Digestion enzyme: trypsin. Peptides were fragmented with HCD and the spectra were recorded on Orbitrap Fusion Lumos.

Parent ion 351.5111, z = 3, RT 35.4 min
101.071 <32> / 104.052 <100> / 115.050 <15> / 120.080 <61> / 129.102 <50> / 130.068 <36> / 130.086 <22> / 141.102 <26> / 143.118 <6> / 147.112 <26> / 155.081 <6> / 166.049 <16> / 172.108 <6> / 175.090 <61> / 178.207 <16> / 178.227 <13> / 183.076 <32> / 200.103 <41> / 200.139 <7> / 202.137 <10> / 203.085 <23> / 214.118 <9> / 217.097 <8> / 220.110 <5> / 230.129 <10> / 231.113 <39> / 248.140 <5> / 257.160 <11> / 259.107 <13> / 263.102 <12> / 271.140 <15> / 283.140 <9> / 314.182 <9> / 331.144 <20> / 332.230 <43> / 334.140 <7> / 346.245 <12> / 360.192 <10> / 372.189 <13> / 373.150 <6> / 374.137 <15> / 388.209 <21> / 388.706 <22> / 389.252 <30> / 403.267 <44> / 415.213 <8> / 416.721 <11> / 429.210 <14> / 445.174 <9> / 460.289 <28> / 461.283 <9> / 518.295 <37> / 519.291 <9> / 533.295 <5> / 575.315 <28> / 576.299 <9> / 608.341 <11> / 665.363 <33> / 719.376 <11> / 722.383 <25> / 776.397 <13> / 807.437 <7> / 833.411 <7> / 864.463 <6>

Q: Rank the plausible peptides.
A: MAQFDAK[GG]K
Match confidence: 0.99

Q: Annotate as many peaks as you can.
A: 101.071 immonium Q; 104.052 immonium M; 120.080 immonium F; 129.102 y(1)-H2O; 130.086 y(1)-NH3; 147.112 y(1); 175.090 a(2); 203.085 b(2); 331.144 b(3); 334.140 internal FDA; 389.252 y(2); 416.721 y(6)-H2O++; 429.210 internal DAK[GG]; 460.289 y(3); 575.315 y(4); 722.383 y(5); 833.411 y(6)-NH3

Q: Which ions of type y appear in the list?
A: y1, y2, y3, y4 and y5.

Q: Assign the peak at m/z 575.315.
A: At m/z 575.315 the ion is y(4), which denotes the last 4 residues (DAKK), charge 1+.